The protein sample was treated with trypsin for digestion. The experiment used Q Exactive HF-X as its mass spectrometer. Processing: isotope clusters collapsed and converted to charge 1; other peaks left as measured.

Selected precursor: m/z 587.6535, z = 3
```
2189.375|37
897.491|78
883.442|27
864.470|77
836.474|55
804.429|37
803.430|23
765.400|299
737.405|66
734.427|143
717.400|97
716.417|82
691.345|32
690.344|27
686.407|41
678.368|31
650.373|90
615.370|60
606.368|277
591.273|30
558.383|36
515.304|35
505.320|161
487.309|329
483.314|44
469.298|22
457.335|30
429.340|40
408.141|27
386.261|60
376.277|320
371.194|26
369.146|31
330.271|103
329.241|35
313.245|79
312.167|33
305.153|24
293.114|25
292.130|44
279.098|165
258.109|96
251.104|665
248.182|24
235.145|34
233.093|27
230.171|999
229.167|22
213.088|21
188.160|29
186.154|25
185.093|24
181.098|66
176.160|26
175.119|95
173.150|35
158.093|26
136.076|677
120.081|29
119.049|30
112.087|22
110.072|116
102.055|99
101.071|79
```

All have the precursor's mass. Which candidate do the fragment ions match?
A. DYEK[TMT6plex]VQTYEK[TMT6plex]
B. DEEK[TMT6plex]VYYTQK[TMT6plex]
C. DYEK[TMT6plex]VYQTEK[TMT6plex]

Best fit: C
Matches (b and y ions) = 7 for A, 1 for B and 9 for C.

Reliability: 99%
Ions assigned: {"376.277": "y1", "505.320": "y2", "606.368": "y3", "734.427": "y4", "897.491": "y5", "279.098": "b2", "408.141": "b3", "765.400": "b4", "864.470": "b5", "487.309": "y2-H2O", "716.417": "y4-H2O", "717.400": "y4-NH3", "251.104": "a2", "737.405": "a4", "836.474": "a5", "292.130": "internal YQ", "293.114": "internal YE", "429.340": "internal K[TMT6plex]V-CO", "457.335": "internal K[TMT6plex]V", "650.373": "internal YEK[TMT6plex]", "101.071": "Q immonium", "102.055": "E immonium", "136.076": "Y immonium", "230.171": "whole tag"}